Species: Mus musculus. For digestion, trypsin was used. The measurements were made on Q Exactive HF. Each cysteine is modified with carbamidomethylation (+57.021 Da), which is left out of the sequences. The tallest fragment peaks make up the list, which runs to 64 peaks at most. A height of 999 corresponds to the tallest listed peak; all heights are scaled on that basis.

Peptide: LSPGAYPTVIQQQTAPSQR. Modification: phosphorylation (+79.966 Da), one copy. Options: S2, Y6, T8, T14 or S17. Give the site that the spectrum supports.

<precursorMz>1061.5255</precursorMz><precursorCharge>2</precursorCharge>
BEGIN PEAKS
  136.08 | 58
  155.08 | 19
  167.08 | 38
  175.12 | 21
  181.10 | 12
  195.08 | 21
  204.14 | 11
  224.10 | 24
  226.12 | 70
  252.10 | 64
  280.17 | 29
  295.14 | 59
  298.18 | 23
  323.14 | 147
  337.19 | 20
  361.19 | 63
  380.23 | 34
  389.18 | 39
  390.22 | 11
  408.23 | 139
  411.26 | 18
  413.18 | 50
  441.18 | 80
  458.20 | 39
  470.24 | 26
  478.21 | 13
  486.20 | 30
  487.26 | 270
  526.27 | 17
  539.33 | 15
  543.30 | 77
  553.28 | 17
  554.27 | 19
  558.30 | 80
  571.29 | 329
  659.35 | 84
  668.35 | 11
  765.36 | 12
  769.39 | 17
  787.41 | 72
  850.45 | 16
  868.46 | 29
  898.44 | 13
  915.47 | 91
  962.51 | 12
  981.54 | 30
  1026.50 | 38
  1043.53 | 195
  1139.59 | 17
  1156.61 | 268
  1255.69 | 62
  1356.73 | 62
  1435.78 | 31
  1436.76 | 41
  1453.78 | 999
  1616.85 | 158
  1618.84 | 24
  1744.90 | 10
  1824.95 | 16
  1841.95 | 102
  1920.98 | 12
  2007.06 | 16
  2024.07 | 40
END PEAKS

With the modification at S2, the peptide reads LS[Phospho]PGAYPTVIQQQTAPSQR. Supporting ion data: y14 at 1616.85, y16 at 1744.90 and y17 at 1841.95. Fit: S2, not Y6. With the modification on S2 there is a fit to y13 at 1453.78, y14 at 1616.85 and y17 at 1841.95; with it on T8 there is not. Ion evidence (y9 at 1043.53, y10 at 1156.61 and y13 at 1453.78) fits S2, not T14.

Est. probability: 99%
Fragment annotation:
y1: 175.12
y4: 487.26
y5: 558.30
y6: 659.35
y7: 787.41
y8: 915.47
y9: 1043.53
y10: 1156.61
y11: 1255.69
y12: 1356.73
y13: 1453.78
y14: 1616.85
y16: 1744.90
y17: 1841.95
y4-NH3: 470.24
y8-NH3: 898.44
y9-NH3: 1026.50
y10-NH3: 1139.59
y13-H2O: 1435.78
y13-NH3: 1436.76
y17-NH3: 1824.95
b3-H3PO4: 280.17
b4-H3PO4: 337.19
b5-H3PO4: 408.23
b6-H3PO4: 571.29
b7-H3PO4: 668.35
b8-H3PO4: 769.39
b9-H3PO4: 868.46
b10-H3PO4: 981.54
int. PG: 155.08
int. PGA: 226.12
int. PTV: 298.18
int. PGAY: 389.18
int. PTVI: 411.26
int. PTVIQ: 539.33
immonium Y: 136.08